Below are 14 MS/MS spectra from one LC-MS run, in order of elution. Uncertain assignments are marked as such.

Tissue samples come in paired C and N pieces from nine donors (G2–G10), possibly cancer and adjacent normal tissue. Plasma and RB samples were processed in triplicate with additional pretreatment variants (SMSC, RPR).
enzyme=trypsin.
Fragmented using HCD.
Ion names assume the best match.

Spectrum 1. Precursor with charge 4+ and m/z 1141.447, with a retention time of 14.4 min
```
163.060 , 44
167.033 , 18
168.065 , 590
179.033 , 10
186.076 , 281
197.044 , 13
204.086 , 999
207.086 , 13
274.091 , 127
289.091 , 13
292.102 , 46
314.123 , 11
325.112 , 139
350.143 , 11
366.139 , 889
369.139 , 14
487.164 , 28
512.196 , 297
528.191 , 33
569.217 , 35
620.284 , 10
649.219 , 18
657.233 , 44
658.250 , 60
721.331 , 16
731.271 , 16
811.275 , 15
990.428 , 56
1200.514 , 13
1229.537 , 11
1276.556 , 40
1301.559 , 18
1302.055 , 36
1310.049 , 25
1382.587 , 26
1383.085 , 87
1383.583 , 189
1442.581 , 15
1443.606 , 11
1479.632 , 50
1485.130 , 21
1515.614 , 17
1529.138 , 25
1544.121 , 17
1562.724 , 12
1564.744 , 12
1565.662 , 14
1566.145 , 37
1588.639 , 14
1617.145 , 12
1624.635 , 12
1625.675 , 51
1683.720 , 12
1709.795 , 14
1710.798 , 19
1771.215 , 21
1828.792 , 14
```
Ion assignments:
* 168.065 = ox HexNAc-2H2O
* 186.076 = ox HexNAc-H2O
* 204.086 = ox HexNAc
* 274.091 = ox NeuAc-H2O
* 292.102 = ox NeuAc
* 366.139 = ox HexHexNAc
* 512.196 = ox HexHexNAcFuc
* 528.191 = ox Hex2HexNAc
* 620.284 = y6
* 657.233 = ox HexHexNAcNeuAc
* 721.331 = y7
* 990.428 = y10
* 1276.556 = Y0
* 1479.632 = Y1
* 1625.675 = Y1+Fuc
* 1828.792 = Y2+Fuc
Peptide candidates: {"N[+3284.1741]ATPGDTGAGC[+57.0215]QK as its M+2 isotope": "90%"}
Calculated mass: 4559.7255 Da
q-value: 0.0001
Neutral mass: 4561.759 Da (M+2 peak)

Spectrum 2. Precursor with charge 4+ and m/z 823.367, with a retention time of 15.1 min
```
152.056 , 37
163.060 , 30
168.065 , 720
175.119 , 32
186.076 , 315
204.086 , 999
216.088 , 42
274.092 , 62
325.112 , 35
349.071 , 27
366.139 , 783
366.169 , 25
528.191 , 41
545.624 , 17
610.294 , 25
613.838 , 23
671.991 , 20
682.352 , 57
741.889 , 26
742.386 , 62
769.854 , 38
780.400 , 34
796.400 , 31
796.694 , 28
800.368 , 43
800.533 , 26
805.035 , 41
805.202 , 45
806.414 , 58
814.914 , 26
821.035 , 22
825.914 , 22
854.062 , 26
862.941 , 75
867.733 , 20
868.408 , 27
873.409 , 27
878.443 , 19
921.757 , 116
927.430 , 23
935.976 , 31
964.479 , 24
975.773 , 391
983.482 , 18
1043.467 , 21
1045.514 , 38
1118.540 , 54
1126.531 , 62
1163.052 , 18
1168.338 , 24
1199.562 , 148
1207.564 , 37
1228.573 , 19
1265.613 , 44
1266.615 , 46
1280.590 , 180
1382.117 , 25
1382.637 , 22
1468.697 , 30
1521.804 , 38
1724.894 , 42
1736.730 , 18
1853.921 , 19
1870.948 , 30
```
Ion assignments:
* 168.065 = ox HexNAc-2H2O
* 175.119 = y1
* 186.076 = ox HexNAc-H2O
* 204.086 = ox HexNAc
* 366.139 = ox HexHexNAc
* 528.191 = ox Hex2HexNAc
* 682.352 = y6
* 862.941 = Y1²⁺
* 935.976 = Y1+Fuc²⁺
* 964.479 = Y2²⁺
* 983.482 = y9
* 1045.514 = Y3²⁺
* 1126.531 = Y4²⁺
* 1207.564 = Y5²⁺
* 1265.613 = y12
* 1266.615 = y12 iso1
* 1521.804 = Y0
* 1724.894 = Y1
* 1870.948 = Y1+Fuc
Peptide candidates: {"KKPN[+1768.6395]ATAEPTPPDR": "90%"}
Calculated mass: 3289.4342 Da
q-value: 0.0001
Neutral mass: 3289.439 Da

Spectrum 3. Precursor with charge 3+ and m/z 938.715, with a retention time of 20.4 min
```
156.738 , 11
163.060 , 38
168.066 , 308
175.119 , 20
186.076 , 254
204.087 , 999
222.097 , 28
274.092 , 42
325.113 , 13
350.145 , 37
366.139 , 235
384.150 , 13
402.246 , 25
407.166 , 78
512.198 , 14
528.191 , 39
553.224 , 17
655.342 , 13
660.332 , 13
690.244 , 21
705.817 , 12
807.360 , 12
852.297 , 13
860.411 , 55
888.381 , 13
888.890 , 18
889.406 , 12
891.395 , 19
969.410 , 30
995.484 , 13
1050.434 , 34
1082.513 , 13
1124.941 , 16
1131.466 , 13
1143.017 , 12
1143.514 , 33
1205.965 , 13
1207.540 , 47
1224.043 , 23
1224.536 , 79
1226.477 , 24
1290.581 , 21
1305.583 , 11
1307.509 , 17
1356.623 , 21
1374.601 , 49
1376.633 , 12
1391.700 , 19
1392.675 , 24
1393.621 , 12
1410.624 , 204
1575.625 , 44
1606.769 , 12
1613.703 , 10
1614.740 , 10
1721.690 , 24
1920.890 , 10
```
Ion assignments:
* 168.066 = ox HexNAc-2H2O
* 175.119 = y1
* 186.076 = ox HexNAc-H2O
* 204.087 = ox HexNAc
* 366.139 = ox HexHexNAc
* 402.246 = y3
* 512.198 = ox HexHexNAcFuc
* 528.191 = ox Hex2HexNAc
* 705.817 = Y1²⁺
* 807.360 = Y2²⁺
* 888.381 = Y3²⁺
* 888.890 = Y3²⁺ iso1
* 969.410 = Y4²⁺
* 1050.434 = Y5²⁺
* 1207.540 = Y0
* 1410.624 = Y1
* 1613.703 = Y2
Peptide candidates: {"N[+1606.5867]NSNNFDLNR": "90%"}
Calculated mass: 2813.1245 Da
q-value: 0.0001
Neutral mass: 2813.123 Da

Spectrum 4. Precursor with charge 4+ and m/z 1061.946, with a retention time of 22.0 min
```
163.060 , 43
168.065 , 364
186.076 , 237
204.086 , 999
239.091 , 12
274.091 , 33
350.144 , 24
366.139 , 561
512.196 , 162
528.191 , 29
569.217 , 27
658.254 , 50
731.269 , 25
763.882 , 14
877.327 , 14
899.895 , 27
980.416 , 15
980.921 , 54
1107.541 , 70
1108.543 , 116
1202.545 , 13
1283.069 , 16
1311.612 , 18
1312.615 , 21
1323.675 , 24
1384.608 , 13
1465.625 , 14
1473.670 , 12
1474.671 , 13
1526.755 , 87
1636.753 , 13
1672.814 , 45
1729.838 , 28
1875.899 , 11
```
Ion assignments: none
Peptide candidates: none found
Neutral mass: 4243.755 Da

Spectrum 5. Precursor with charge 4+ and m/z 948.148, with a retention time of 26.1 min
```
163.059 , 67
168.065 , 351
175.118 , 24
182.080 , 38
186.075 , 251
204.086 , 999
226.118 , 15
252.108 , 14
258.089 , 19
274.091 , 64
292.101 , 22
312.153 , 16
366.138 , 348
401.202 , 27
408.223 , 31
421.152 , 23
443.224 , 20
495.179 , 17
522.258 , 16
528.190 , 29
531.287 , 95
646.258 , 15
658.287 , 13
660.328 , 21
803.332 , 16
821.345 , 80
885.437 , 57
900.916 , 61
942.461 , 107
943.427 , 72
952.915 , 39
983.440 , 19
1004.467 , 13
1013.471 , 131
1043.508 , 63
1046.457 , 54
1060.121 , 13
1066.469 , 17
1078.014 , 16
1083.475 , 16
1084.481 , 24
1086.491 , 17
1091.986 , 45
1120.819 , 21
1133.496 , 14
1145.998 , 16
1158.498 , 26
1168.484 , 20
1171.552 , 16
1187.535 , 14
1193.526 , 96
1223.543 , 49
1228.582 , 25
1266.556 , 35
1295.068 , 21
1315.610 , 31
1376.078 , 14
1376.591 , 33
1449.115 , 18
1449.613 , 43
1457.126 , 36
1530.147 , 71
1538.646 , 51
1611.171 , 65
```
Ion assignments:
* 168.065 = ox HexNAc-2H2O
* 186.075 = ox HexNAc-H2O
* 204.086 = ox HexNAc
* 252.108 = b2
* 366.138 = ox HexHexNAc
* 408.223 = y4
* 495.179 = b4-H2O
* 528.190 = ox Hex2HexNAc
* 1086.491 = y9
* 1091.986 = Y0²⁺
* 1187.535 = y10
* 1193.526 = Y1²⁺
* 1266.556 = Y1+Fuc²⁺
* 1295.068 = Y2²⁺
* 1315.610 = y11
* 1376.078 = Y3²⁺
* 1376.591 = Y3²⁺ iso1
* 1457.126 = Y4²⁺
Peptide candidates: {"NHTC[+57.0215]NLQQTC[+57.0215]YNLQGGFK carrying about 1607 Da of N-glycan of unsettled composition": "90%"}
Neutral mass: 3788.563 Da

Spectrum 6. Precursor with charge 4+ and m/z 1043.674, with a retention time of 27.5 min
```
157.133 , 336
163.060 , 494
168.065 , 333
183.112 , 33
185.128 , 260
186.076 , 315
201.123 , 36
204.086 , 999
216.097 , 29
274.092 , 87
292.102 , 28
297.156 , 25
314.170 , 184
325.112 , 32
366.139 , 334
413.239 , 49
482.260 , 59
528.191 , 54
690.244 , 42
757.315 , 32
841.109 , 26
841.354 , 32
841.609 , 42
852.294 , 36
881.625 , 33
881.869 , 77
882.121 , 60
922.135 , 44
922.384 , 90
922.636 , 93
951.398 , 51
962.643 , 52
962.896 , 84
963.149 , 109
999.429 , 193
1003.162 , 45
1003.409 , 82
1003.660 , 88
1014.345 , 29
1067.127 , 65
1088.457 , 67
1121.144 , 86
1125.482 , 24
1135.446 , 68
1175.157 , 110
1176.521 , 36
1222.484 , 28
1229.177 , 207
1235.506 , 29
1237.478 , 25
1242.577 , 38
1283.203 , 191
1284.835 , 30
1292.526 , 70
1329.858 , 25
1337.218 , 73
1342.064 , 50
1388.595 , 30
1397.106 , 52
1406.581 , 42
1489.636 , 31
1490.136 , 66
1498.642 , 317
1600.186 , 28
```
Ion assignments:
* 157.133 = a2
* 168.065 = ox HexNAc-2H2O
* 183.112 = int TV-H2O
* 185.128 = b2
* 186.076 = ox HexNAc-H2O
* 201.123 = int TV
* 204.086 = ox HexNAc
* 216.097 = int NT
* 314.170 = b3
* 366.139 = ox HexHexNAc
* 413.239 = b4
* 482.260 = y4
* 528.191 = ox Hex2HexNAc
* 757.315 = y6
* 841.109 = Y3⁴⁺
* 841.354 = Y3⁴⁺ iso1
* 841.609 = Y3⁴⁺ iso2
* 881.625 = Y4⁴⁺
* 881.869 = Y4⁴⁺ iso1
* 882.121 = Y4⁴⁺ iso2
* 922.135 = Y5⁴⁺
* 922.384 = Y5⁴⁺ iso1
* 922.636 = Y5⁴⁺ iso2
* 951.398 = y8
* 999.429 = Y1³⁺
* 1067.127 = Y2³⁺
* 1088.457 = y9
* 1121.144 = Y3³⁺
* 1175.157 = Y4³⁺
* 1229.177 = Y5³⁺
* 1397.106 = Y0²⁺
* 1498.642 = Y1²⁺
* 1600.186 = Y2²⁺
Peptide candidates: {"ALEVNTVTC[+57.0215]QLNC[+57.0215]SDHGHC[+57.0215]DSFTK, glycosylated (about 1378 Da of glycan, composition uncertain)": "90%"}
Neutral mass: 4170.667 Da

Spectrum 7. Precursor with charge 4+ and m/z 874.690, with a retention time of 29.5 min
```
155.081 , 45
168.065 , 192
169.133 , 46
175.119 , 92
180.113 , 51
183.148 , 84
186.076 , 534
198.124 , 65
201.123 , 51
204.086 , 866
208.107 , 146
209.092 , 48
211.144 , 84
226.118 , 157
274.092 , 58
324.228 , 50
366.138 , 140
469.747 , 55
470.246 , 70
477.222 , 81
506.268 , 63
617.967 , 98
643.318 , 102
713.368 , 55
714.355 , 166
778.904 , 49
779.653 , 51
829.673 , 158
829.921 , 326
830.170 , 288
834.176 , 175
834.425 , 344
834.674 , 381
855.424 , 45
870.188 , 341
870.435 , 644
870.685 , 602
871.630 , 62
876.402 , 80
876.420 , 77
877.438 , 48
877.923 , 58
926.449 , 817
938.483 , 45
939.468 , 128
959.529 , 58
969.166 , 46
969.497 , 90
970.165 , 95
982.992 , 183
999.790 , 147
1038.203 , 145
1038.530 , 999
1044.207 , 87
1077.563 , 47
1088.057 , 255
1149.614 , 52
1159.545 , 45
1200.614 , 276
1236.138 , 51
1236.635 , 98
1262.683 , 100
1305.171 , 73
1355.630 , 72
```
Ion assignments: none
Peptide candidates: unassigned
Neutral mass: 3494.731 Da

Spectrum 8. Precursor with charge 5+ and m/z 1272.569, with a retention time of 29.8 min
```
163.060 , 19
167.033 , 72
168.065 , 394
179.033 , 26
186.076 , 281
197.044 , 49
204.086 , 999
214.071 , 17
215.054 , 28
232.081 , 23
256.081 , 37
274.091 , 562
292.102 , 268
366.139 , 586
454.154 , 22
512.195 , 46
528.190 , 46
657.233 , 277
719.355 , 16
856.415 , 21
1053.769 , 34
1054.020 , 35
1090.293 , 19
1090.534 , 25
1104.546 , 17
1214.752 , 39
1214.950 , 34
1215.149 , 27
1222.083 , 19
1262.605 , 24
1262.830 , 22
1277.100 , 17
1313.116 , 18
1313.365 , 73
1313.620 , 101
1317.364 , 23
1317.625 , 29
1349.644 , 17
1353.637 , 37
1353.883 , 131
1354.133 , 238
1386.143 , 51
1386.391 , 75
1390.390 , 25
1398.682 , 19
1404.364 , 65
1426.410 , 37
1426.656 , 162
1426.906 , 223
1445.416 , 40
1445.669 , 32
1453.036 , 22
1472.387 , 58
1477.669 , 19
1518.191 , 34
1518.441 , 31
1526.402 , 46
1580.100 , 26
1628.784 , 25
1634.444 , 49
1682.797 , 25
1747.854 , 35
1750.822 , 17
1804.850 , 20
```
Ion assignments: none
Peptide candidates: none found
Neutral mass: 6357.809 Da

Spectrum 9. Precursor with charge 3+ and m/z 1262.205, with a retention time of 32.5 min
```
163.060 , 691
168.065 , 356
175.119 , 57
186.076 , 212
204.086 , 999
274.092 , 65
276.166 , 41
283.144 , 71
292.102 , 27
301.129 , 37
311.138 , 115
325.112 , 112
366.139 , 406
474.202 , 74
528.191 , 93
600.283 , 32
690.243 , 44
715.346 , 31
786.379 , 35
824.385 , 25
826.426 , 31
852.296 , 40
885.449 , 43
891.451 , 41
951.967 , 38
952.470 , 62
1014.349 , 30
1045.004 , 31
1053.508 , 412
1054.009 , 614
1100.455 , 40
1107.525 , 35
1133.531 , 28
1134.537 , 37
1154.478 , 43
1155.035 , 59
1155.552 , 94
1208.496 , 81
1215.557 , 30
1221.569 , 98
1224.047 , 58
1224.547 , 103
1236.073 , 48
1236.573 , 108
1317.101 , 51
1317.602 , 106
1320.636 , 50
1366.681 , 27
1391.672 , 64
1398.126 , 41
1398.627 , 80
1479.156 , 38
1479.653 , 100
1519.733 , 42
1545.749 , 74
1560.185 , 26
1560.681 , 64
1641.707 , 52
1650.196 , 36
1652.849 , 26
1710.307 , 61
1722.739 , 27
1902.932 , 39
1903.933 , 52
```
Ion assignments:
* 168.065 = ox HexNAc-2H2O
* 175.119 = y1
* 186.076 = ox HexNAc-H2O
* 204.086 = ox HexNAc
* 274.092 = ox NeuAc-H2O
* 276.166 = y2
* 283.144 = a2
* 292.102 = ox NeuAc
* 311.138 = b2
* 366.139 = ox HexHexNAc
* 474.202 = b3
* 528.191 = ox Hex2HexNAc
* 715.346 = b5
* 786.379 = b6
* 824.385 = Y3³⁺
* 885.449 = b7
* 951.967 = Y0²⁺
* 952.470 = Y0²⁺ iso1
* 1053.508 = Y1²⁺
* 1054.009 = Y1²⁺ iso1
* 1215.557 = b10
* 1236.073 = Y3²⁺
* 1236.573 = Y3²⁺ iso1
* 1317.101 = Y4²⁺
* 1317.602 = Y4²⁺ iso1
* 1398.126 = Y5²⁺
* 1398.627 = Y5²⁺ iso1
* 1902.932 = Y0
* 1903.933 = Y0 iso1
Peptide candidates: {"YFYLQAVNSEGQNLTR plus an N-glycan near 1882 Da; its composition is open": "90%"}
Neutral mass: 3783.593 Da

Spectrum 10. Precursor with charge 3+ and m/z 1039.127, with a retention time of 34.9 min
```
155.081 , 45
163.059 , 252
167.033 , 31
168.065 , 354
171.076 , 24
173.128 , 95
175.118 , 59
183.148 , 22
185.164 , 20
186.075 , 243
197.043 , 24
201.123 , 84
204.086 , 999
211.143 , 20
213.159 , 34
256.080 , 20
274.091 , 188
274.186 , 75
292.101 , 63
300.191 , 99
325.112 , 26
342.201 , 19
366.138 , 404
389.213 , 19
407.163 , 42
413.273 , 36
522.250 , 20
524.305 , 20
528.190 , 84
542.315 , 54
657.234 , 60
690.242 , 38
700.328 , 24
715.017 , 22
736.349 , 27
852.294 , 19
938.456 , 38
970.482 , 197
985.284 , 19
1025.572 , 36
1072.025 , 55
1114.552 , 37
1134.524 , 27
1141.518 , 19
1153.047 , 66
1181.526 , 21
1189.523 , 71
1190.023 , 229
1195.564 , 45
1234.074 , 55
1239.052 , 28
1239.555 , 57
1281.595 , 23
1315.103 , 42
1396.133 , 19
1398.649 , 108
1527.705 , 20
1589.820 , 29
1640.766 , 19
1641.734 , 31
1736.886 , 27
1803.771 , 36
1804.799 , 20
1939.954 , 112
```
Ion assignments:
* 168.065 = ox HexNAc-2H2O
* 173.128 = a2
* 183.148 = int PI-CO
* 185.164 = int IV-CO
* 186.075 = ox HexNAc-H2O
* 201.123 = b2
* 204.086 = ox HexNAc
* 211.143 = int PI
* 213.159 = int IV
* 300.191 = b3
* 342.201 = int VLE
* 366.138 = ox HexHexNAc
* 413.273 = b4
* 522.250 = y5
* 524.305 = b5-H2O
* 528.190 = ox Hex2HexNAc
* 542.315 = b5
* 715.017 = Y2³⁺
* 970.482 = Y1²⁺
* 1072.025 = Y2²⁺
* 1153.047 = Y3²⁺
* 1195.564 = y10
* 1234.074 = Y4²⁺
* 1315.103 = Y5²⁺
* 1736.886 = Y0
* 1939.954 = Y1
Peptide candidates: {"SIVLEPIYWNSSNSK carrying about 1378 Da of N-glycan of unsettled composition": "90%"}
Neutral mass: 3114.359 Da

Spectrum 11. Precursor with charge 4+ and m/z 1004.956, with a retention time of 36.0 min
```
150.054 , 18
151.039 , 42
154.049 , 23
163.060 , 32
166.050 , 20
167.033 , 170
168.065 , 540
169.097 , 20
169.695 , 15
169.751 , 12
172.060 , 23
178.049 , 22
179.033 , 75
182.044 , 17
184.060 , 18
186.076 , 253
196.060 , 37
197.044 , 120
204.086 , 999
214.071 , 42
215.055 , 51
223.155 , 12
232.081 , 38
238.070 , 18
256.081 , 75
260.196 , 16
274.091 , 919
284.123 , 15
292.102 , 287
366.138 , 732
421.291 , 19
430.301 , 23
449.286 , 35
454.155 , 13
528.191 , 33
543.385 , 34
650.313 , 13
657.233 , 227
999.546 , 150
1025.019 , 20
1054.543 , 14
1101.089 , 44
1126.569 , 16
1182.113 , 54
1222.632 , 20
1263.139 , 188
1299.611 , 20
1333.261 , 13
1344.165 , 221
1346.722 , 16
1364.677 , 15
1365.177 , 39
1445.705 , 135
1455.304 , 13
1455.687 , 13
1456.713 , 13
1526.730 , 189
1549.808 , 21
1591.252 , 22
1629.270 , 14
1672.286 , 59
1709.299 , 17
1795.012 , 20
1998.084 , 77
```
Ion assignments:
* 168.065 = ox HexNAc-2H2O
* 186.076 = ox HexNAc-H2O
* 204.086 = ox HexNAc
* 260.196 = y2
* 274.091 = ox NeuAc-H2O
* 292.102 = ox NeuAc
* 366.138 = ox HexHexNAc
* 421.291 = a4
* 430.301 = y4
* 449.286 = b4
* 528.191 = ox Hex2HexNAc
* 543.385 = y5
* 657.233 = ox HexHexNAcNeuAc
* 999.546 = Y1²⁺
* 1101.089 = Y2²⁺
* 1182.113 = Y3²⁺
* 1263.139 = Y4²⁺
* 1344.165 = Y5²⁺
* 1346.722 = y12
* 1795.012 = Y0
* 1998.084 = Y1
Peptide candidates: {"VVLHPNYSQVDIGLIK with an N-glycan of about 2222 Da, composition not settled": "90%"}
Neutral mass: 4015.795 Da

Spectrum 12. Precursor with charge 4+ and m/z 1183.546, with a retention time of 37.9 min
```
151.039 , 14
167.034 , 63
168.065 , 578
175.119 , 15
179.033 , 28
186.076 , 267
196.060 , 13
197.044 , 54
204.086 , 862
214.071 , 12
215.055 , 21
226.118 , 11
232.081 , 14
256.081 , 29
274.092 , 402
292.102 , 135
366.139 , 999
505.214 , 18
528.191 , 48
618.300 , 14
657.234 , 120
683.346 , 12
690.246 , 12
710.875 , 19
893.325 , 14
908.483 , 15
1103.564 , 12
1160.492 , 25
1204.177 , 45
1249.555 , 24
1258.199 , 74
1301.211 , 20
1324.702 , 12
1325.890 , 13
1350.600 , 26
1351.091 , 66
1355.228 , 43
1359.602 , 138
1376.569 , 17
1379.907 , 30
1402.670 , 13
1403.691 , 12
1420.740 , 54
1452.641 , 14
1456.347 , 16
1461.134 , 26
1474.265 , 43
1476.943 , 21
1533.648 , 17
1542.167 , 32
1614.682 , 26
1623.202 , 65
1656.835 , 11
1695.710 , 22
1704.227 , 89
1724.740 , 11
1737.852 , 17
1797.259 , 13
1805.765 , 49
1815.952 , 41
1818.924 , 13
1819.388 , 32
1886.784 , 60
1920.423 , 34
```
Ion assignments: none
Peptide candidates: none found
Neutral mass: 4730.155 Da

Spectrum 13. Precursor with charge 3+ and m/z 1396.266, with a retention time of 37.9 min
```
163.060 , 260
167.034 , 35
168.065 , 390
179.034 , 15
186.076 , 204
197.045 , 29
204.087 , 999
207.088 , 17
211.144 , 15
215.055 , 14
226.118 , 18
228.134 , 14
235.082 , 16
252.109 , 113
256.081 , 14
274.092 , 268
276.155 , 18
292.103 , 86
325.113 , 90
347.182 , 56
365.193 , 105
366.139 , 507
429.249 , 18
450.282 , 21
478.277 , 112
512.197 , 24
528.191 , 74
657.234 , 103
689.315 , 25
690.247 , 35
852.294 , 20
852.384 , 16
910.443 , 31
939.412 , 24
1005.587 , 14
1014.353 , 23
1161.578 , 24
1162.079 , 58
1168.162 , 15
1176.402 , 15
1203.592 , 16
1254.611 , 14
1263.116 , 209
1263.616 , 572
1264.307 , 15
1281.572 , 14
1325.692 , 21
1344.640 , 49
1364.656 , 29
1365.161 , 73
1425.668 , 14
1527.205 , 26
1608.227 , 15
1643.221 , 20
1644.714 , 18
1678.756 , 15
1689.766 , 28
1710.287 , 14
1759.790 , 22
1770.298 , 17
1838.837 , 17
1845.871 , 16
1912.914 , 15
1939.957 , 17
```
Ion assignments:
* 168.065 = ox HexNAc-2H2O
* 186.076 = ox HexNAc-H2O
* 204.087 = ox HexNAc
* 211.144 = int IP
* 228.134 = int NI
* 235.082 = b2-NH3
* 252.109 = b2
* 276.155 = y2
* 347.182 = b3-H2O
* 365.193 = b3
* 366.139 = ox HexHexNAc
* 429.249 = int PIFA
* 450.282 = a4
* 478.277 = b4
* 528.191 = ox Hex2HexNAc
* 689.315 = y5
* 852.384 = y6
* 939.412 = y7
* 1005.587 = b9
* 1161.578 = Y0²⁺
* 1162.079 = Y0²⁺ iso1
* 1263.116 = Y1²⁺
* 1263.616 = Y1²⁺ iso1
* 1364.656 = Y2²⁺
* 1365.161 = Y2²⁺ iso1
* 1939.957 = y16-H2O
Peptide candidates: {"HNIIPIFAVTNYSYSYYEK plus an N-glycan near 1865 Da; its composition is open": "90%"}
Neutral mass: 4185.776 Da

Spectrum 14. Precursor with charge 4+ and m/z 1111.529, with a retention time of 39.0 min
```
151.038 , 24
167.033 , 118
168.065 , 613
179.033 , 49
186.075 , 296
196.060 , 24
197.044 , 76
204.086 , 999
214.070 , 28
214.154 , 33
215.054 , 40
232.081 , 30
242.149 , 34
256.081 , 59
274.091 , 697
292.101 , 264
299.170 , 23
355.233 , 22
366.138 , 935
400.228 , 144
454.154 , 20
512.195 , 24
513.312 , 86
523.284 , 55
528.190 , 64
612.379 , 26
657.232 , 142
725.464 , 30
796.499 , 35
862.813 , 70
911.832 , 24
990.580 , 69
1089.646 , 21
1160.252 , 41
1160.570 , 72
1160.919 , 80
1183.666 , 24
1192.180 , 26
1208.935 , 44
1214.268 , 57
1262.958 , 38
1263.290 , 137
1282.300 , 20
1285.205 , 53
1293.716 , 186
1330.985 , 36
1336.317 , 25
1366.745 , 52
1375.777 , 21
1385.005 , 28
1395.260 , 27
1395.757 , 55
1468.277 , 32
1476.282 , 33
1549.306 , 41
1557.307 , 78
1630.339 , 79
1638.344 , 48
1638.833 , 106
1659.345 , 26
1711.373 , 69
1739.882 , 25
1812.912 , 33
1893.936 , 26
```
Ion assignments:
* 168.065 = ox HexNAc-2H2O
* 186.075 = ox HexNAc-H2O
* 204.086 = ox HexNAc
* 214.154 = a2
* 242.149 = b2
* 274.091 = ox NeuAc-H2O
* 292.101 = ox NeuAc
* 299.170 = int INA
* 355.233 = b3
* 366.138 = ox HexHexNAc
* 400.228 = y4
* 512.195 = ox HexHexNAcFuc
* 513.312 = y5
* 523.284 = b5-NH3
* 528.190 = ox Hex2HexNAc
* 612.379 = y6
* 657.232 = ox HexHexNAcNeuAc
* 725.464 = y7
* 796.499 = y8
* 862.813 = Y1³⁺
* 990.580 = y10
* 1089.646 = y11
* 1192.180 = Y0²⁺
* 1293.716 = Y1²⁺
* 1366.745 = Y1+Fuc²⁺
* 1375.777 = y14
* 1395.260 = Y2²⁺
* 1395.757 = Y2²⁺ iso1
* 1468.277 = Y2+Fuc²⁺
* 1476.282 = Y3²⁺
* 1557.307 = Y4²⁺
* 1638.344 = Y5²⁺
* 1638.833 = Y5²⁺ iso1
Peptide candidates: {"QLINALQIN[+2059.7349]NTAVGHALVLPAGR": "90%"}
Calculated mass: 4442.0845 Da
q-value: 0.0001
Neutral mass: 4442.087 Da